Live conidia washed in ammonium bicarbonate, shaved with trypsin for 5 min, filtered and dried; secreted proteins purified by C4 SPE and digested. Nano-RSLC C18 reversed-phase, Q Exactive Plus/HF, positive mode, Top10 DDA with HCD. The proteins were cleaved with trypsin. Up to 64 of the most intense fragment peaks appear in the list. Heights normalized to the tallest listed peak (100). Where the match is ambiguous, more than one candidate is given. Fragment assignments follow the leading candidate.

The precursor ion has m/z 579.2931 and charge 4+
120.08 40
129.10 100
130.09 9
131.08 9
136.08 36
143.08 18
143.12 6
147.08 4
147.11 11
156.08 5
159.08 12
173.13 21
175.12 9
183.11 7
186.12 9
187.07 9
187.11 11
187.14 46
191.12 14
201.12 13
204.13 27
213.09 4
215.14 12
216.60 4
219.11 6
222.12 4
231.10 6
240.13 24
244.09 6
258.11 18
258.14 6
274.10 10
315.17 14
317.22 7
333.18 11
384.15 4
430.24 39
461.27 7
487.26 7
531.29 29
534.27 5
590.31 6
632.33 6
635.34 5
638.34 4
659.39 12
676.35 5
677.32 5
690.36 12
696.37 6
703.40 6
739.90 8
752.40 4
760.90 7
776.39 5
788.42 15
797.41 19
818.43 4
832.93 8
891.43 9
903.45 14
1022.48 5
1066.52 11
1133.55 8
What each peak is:
175.12	y1
430.24	y4
531.29	y5
659.39	y6
788.42	y7
903.45	y8
1066.52	y9
201.12	b2
183.11	b2-H2O
173.13	a2
244.09	internal-DAG
258.11	internal-ADA
274.10	internal-SAD
136.08	Y immonium
Matches:
* ISADAGVKTEYLYDEKTPTGR (confidence 90%)
Elemental formula: C101H160N26O36
Calculated mass: 2313.1489 Da
Share of listed intensity explained: 29%
Backbone bonds with an ion: 8 of 20
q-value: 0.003
Protein match: Adenosine kinase (AA0117_g4449, A0A177DI48)
Location: 99-119
Order taken from the database: I1-S2, A3-L12, P18-G20